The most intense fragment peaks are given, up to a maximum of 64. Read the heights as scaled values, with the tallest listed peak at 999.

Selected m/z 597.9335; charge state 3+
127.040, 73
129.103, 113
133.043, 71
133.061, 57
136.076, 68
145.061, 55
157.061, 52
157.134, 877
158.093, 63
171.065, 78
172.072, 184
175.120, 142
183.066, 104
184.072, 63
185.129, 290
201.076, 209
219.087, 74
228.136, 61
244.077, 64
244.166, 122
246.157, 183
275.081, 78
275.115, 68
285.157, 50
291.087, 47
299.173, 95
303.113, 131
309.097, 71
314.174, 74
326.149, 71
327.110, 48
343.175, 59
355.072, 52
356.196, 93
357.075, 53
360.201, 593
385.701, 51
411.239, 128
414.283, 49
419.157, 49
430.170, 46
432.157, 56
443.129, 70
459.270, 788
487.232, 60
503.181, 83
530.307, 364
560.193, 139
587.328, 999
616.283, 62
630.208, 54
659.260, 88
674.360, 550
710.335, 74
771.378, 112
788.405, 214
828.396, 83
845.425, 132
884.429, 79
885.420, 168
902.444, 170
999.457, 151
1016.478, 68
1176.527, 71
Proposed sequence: AINGMEC[Carbamidomethyl]NGGNSGAVNAR [99%]
PTMs: carbamidomethylation on C7
Chemical formula: C68H114N26O27S2
Calculated mass: 1790.7788 Da
Intensity explained: 75%
Cleavages seen: 15 of 17
Precursor neutral mass: 1790.779 Da
Residues the ladder does not order: A1-I2, C7-N8
Annotated peaks: 175.12 [y1] | 246.16 [y2] | 360.20 [y3] | 459.27 [y4] | 530.31 [y5] | 587.33 [y6] | 674.36 [y7] | 788.41 [y8] | 845.43 [y9] | 902.44 [y10] | 1176.53 [y12] | 185.13 [b2] | 299.17 [b3] | 356.20 [b4] | 487.23 [b5] | 616.28 [b6] | 158.09 [y1-NH3] | 343.18 [y3-NH3] | 771.38 [y8-NH3] | 385.70 [y8-H2O²⁺] | 828.40 [y9-NH3] | 884.43 [y10-H2O] | 885.42 [y10-NH3] | 999.46 [y11-NH3] | 157.13 [a2] | 145.06 [internal SG] | 172.07 [internal NG] | 228.14 [internal IN] | 275.08 [internal C[Carbamidomethyl]N] | 285.16 [internal ING] | 303.11 [internal NGM] | 432.16 [internal NGME] | 133.04 [immonium C(cam)]

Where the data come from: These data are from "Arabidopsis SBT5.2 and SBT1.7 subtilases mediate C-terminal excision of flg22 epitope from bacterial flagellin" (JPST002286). Recorded for this sample: organism: Arabidopsis thaliana; strain: Columbia; material: submerged culture medium; genotype: wild type; medium: B5 liquid medium with 1% sucrose; extract: Lys-C/trypsin digest. The digestion used trypsin. The measurements used Q Exactive as the mass spectrometer and HCD for fragmentation.